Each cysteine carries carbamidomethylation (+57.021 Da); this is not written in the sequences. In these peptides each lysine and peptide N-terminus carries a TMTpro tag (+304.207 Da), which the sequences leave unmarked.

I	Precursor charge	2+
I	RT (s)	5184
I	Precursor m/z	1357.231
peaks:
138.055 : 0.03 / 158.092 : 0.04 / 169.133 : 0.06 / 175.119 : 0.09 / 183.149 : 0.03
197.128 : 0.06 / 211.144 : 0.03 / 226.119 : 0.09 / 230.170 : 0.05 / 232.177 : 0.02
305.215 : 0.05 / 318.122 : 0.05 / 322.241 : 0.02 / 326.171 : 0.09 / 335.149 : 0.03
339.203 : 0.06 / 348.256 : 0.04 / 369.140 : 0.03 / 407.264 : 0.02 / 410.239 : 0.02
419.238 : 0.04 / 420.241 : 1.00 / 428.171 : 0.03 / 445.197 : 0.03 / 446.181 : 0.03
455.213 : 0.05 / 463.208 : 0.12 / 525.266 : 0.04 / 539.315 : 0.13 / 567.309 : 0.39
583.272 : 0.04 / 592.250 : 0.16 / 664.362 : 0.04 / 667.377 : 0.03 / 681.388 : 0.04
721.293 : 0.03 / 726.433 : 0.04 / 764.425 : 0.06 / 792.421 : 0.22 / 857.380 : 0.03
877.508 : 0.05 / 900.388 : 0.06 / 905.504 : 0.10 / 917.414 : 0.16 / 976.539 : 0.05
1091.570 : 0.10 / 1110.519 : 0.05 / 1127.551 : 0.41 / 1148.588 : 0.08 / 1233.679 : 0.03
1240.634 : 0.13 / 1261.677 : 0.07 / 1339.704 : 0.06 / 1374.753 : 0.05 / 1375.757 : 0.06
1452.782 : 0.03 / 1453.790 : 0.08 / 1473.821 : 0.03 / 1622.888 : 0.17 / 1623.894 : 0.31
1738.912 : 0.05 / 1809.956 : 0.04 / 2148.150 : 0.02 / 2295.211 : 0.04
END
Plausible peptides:
- DFPQLADGLLVIPLPVEEQCR [confident]
Modified residues: only the fixed ones
Formula: C116[13C]7H198N28[15N]2O36S
Monoisotopic mass: 2712.4481 Da
Bonds covered: 18 of 20
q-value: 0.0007
Observed mass: 2712.447 Da
Explained peaks: 420.241 -> b1, 1127.551 -> y9, 567.309 -> b2, 1623.894 -> y14 13C, 792.421 -> b4, 1622.888 -> y14, 917.414 -> y7, 592.250 -> y4, 539.315 -> a2, 1240.634 -> y10, 463.208 -> y3, 1091.570 -> b7, 905.504 -> b5, 175.119 -> y1, 226.119 -> internal PQ, 326.171 -> internal PVE, 1148.588 -> b8, 1261.677 -> b9, 1339.704 -> y11, 900.388 -> y7-NH3, 764.425 -> a4, 169.133 -> internal PV-CO, 197.128 -> internal PV, 339.203 -> internal PQL, 1375.757 -> b10 13C, 976.539 -> b6, 1374.753 -> b10, 1110.519 -> y9-NH3, 877.508 -> a5, 318.122 -> y2-NH3, 305.215 -> cleaved tag, 455.213 -> internal PVEE, 525.266 -> internal PQLAD, 583.272 -> internal PVEEQ, 158.092 -> y1-NH3, 664.362 -> b3, 183.149 -> internal IP-CO, 1452.782 -> y12, 1233.679 -> a9, 445.197 -> y3-H2O, 335.149 -> y2, 211.144 -> internal IP, 721.293 -> y5, 446.181 -> y3-NH3, 1473.821 -> b11, 407.264 -> internal PLPV, 410.239 -> internal PQLA

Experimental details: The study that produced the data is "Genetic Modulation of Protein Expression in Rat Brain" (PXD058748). Sample from Rattus norvegicus. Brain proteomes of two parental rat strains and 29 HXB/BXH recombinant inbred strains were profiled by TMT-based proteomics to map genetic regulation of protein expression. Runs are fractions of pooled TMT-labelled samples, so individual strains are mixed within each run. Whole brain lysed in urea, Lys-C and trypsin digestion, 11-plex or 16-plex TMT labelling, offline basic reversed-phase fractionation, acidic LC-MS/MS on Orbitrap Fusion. Sample conditions: material: whole brain. The protein sample was treated with trypsin for digestion. Instrument: Orbitrap Fusion; fragmentation: HCD.